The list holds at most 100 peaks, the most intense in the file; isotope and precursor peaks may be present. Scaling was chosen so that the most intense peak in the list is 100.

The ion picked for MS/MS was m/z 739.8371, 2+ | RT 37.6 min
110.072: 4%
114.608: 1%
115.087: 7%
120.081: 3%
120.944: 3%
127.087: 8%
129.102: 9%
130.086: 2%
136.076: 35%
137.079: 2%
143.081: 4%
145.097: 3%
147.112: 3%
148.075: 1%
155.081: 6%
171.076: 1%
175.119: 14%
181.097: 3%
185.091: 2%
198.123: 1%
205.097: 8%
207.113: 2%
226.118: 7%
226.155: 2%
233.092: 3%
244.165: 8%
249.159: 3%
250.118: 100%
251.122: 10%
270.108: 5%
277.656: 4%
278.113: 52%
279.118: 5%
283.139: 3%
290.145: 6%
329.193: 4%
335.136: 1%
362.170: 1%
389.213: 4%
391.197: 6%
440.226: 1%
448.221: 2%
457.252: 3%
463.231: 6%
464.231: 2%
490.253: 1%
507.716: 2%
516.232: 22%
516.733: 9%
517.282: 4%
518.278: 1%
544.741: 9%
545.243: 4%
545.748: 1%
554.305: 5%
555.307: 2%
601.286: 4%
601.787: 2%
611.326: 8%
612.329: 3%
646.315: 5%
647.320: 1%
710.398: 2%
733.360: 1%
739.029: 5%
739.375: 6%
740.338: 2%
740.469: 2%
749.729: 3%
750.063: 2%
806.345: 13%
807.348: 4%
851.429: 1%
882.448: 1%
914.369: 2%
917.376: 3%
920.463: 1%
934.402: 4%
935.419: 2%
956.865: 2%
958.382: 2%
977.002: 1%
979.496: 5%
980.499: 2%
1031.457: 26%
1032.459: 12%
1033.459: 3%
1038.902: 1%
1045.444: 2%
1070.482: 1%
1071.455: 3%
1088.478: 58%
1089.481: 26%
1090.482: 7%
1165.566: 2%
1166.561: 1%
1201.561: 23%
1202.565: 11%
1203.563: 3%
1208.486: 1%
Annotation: 175.119 y_1 +R; 290.145 y_2 +D; 389.213 y_3 +V; 646.315 y_5 +EQ; 806.345 y_6 +C[Carbamidomethyl]; 934.402 y_7 +Q; 1031.457 y_8 +P; 516.232 y_8^2+; 1088.478 y_9 +G; 544.741 y_9^2+; 1201.561 y_10 +L; 601.286 y_10^2+; 278.113 b_2 +[Carbamidomethyl]-GY; 391.197 b_3 +L; 448.221 b_4 +G; 917.376 y_7-17; 507.716 y_8-17^2+; 1071.455 y_9-17; 250.118 a_2; 127.087 GP-28 internal; 155.081 GP internal; 198.123 PQ-28 internal; 226.118 PQ internal; 283.139 GPQ internal; 136.076 imm Y; 137.079 imm Y M+1; 251.122 a_2 M+1; 279.118 b_2 M+1; 516.733 y_8^2+ M+1; 545.243 y_9^2+ M+1; 545.748 y_9^2+ M+2; 601.787 y_10^2+ M+1; 647.320 y_5 M+1; 807.348 y_6 M+1; 1032.459 y_8 M+1; 1033.459 y_8 M+2; 1089.481 y_9 M+1; 1090.482 y_9 M+2; 1202.565 y_10 M+1; 1203.563 y_10 M+2
Assignment: [Carbamidomethyl]-GYLGPQC[Carbamidomethyl]EQVDR [0.65]; or other [0.35]

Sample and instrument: This sample is of Homo sapiens origin. Experimental condition: strain: LN308 glioblastoma cell line; material: conditioned medium (secretome); medium: serum-free DMEM; extract: ethanol-precipitated proteins, tryptic digest. The peptides come from proteins digested with trypsin. Precursors were fragmented using HCD; instrument: Q Exactive.